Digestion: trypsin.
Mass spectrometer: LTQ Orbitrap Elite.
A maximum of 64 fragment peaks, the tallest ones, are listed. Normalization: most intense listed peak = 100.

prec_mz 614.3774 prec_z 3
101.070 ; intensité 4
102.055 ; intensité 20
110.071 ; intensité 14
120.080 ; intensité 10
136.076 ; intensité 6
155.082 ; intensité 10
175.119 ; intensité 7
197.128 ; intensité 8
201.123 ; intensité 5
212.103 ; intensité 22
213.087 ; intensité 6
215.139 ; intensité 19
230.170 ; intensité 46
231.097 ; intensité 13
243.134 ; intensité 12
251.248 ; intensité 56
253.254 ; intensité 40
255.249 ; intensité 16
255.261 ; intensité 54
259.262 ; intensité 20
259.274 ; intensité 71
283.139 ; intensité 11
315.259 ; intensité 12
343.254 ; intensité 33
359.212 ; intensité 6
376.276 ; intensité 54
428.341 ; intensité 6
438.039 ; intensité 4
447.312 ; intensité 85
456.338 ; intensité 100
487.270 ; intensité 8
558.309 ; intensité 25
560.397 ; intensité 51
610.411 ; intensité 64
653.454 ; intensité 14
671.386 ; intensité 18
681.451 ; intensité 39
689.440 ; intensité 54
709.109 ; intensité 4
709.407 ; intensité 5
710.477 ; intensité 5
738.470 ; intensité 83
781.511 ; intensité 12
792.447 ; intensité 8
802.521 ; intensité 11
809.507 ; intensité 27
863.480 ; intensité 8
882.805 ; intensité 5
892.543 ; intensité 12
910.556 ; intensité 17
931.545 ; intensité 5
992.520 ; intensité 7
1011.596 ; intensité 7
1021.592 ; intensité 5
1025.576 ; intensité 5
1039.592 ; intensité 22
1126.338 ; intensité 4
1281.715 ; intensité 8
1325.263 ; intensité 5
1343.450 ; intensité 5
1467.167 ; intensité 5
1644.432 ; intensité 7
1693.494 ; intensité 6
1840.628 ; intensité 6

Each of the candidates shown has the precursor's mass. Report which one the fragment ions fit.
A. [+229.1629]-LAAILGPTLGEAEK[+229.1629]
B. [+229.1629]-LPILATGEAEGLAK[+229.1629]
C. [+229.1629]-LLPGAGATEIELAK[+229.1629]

(C)
The counts of b and y ions that match are 2 for A, 5 for B and 14 for C.

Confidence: 0.99
Peak identities: 102.055 imm(E), 155.082 int PG, 213.087 int TE-H2O, 215.139 int EI-CO, 230.170 cleaved tag, 231.097 int TE, 243.134 int EI, 283.139 int PGAG, 315.259 a1, 343.254 b1, 376.276 y1, 428.341 a2, 447.312 y2, 456.338 b2, 560.397 y3, 610.411 b4, 653.454 a5, 681.451 b5, 689.440 y4, 710.477 a6, 738.470 b6, 781.511 a7, 802.521 y5, 809.507 b7, 892.543 b8-H2O, 910.556 b8, 1011.596 a9, 1021.592 b9-H2O, 1039.592 b9, 1281.715 b11